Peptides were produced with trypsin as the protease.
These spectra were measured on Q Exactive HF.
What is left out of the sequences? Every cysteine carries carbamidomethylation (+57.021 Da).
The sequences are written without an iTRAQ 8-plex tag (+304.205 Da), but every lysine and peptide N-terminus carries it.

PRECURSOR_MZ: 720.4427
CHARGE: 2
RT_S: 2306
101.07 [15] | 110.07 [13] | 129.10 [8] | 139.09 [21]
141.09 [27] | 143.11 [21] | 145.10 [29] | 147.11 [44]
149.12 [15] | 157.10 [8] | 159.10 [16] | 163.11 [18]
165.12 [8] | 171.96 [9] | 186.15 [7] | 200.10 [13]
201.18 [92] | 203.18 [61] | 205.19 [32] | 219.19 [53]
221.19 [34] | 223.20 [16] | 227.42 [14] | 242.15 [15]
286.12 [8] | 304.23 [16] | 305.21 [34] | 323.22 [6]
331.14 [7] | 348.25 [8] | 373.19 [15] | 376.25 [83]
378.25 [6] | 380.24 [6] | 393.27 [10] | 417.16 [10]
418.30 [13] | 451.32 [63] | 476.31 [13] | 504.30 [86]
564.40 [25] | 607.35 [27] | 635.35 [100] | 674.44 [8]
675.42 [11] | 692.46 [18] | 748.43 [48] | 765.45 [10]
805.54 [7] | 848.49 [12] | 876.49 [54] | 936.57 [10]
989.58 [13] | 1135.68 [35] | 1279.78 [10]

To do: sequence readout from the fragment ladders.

The precursor ion at m/z 720.4427 carries charge 2+, so its neutral mass is 1438.871 Da.

y series, reading in from the C-terminus, initial value water plus a proton (19.018):
y1 451.32: +432.30 = K(+304.21)
y2 564.40: +113.08 = L/I
y3 692.46: +128.06 = Q
y4 805.54: +113.08 = L/I
y5 936.57: +131.03 = M
Beyond the last y ion, up to the whole peptide (MH+): 503.31 = a gap that could be A + Q, after taking off the terminal +304.21

b series, N-terminal end first, starting from the mass of a proton (1.007):
b1 376.25: +375.24 = A with the terminal +304.21
b2 504.30: +128.05 = Q
b3 635.35: +131.05 = M
b4 748.43: +113.08 = L/I
b5 876.49: +128.06 = Q
Final b -> MH+ less water: 545.38 = a gap that could be K(+304.21) + L/I

The matching peptide is AQMIQIK; 1438.879 Da is its calculated mass. Note that the steps do not separate L from I.

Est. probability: 99%
Labelled peaks: imm(Q) at 101.07, IQ internal at 242.15, tag ion at 305.21, a1+ at 348.25, QMI internal at 373.19, b1+ at 376.25, y1+ at 451.32, a2+ at 476.31, b2+ at 504.30, y2+ at 564.40, a3+ at 607.35, b3+ at 635.35, y3-H2O+ at 674.44, y3-NH3+ at 675.42, y3+ at 692.46, b4+ at 748.43, y4+ at 805.54, a5+ at 848.49, b5+ at 876.49, y5+ at 936.57